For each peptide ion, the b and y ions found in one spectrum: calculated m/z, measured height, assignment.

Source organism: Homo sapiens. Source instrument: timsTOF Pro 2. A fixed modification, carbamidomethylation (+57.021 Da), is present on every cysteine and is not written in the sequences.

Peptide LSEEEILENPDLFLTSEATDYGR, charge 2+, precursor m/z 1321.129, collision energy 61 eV
330.17	0.62 (b3)
395.20	0.87 (y3)
459.21	1.00 (b4)
510.23	0.60 (y4)
588.25	0.71 (b5)
611.28	0.66 (y5)
682.32	0.54 (y6)
701.34	0.14 (b6)
811.36	0.31 (y7)
898.39	0.31 (y8)
999.44	0.61 (y9)
1112.52	0.77 (y10)
1259.59	0.41 (y11)
1372.67	0.55 (y12)
1584.75	0.22 (y14)
1698.80	0.59 (y15)
1827.84	0.42 (y16)
1830.90	0.47 (b16)
1940.92	0.48 (y17)

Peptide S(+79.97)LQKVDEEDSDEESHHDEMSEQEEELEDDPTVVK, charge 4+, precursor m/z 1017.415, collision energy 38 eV
147.11	0.88 (y1)
173.13	0.86 (y3 2+)
246.18	0.43 (y2)
345.25	0.48 (y3)
543.35	1.00 (y5)
658.38	0.46 (y6)
773.40	0.46 (y7)
792.80	0.47 (b13 2+)
902.45	0.41 (y8)
973.38	0.52 (b16 2+)
1015.53	0.41 (y9)
1124.45	0.45 (b9)
1144.57	0.22 (y10)
1211.48	0.43 (b10)
1273.62	0.48 (y11)
1326.51	0.10 (b11)
1333.00	0.55 (b22 2+)
1402.66	0.44 (y12)
1526.56	0.22 (b25 2+)
1584.59	0.59 (b13)
1647.62	0.35 (b27 2+)

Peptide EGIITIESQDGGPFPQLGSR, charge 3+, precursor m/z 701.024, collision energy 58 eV
175.12	0.10 (y1)
187.07	0.23 (b2)
262.15	0.19 (y2)
300.16	0.29 (b3)
319.17	0.18 (y3)
329.19	0.24 (y6 2+)
402.72	0.17 (y7 2+)
413.24	0.20 (b4)
432.26	0.20 (y4)
451.25	0.17 (y8 2+)
508.27	0.10 (y10 2+)
514.29	0.13 (b5)
560.32	0.14 (y5)
627.37	0.12 (b6)
657.37	1.00 (y6)
673.33	0.13 (y13 2+)
756.41	0.13 (b7)
794.39	0.09 (y15 2+)
804.44	0.20 (y7)
843.45	0.14 (b8)
901.46	0.30 (y17 2+)
901.49	0.25 (y8)
958.51	0.15 (y9)
971.50	0.02 (b9)
1015.53	0.16 (y10)
1086.53	0.06 (b10)
1130.56	0.07 (y11)
1143.55	0.02 (b11)
1200.57	0.10 (b12)
1258.62	0.10 (y12)
1345.65	0.12 (y13)
1474.69	0.05 (y14)
1541.75	0.11 (b15)

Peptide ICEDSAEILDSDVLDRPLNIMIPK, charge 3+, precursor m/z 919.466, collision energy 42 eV
147.11	1.00 (y1)
244.17	0.74 (y2)
274.12	0.42 (b2)
357.25	0.58 (y3)
488.29	0.51 (y4)
518.19	0.31 (b4)
676.26	0.80 (b6)
715.42	0.64 (y6)
762.43	0.11 (y13 2+)
805.30	0.54 (b7)
1076.59	0.72 (y19 2+)
1196.68	0.42 (y10)
1309.77	0.44 (y11)
1408.83	0.76 (y12)
1523.86	0.27 (y13)
1610.89	0.13 (y14)
1725.92	0.31 (y15)

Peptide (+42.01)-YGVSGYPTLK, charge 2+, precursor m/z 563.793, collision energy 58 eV
260.20	0.34 (y2)
263.10	0.21 (b2)
361.24	0.20 (y3)
362.17	0.16 (b3)
458.30	0.69 (y4)
506.22	0.20 (b5)
621.36	0.21 (y5)
669.29	0.03 (b6)
678.38	0.16 (y6)
765.41	1.00 (y7)
864.48	0.10 (y8)

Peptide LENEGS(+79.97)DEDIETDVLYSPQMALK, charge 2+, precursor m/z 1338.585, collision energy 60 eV
357.18	0.77 (b3)
462.27	0.56 (y4)
486.22	0.47 (b4)
590.33	0.47 (y5)
687.39	1.00 (y6)
774.42	0.46 (y7)
825.27	0.43 (b7)
937.48	0.47 (y8)
954.31	0.47 (b8)
1050.57	0.60 (y9)
1149.63	0.35 (y10)
1264.66	0.27 (y11)
1365.71	0.29 (y12)
1494.75	0.25 (y13)
1527.54	0.29 (b13)
1607.83	0.29 (y14)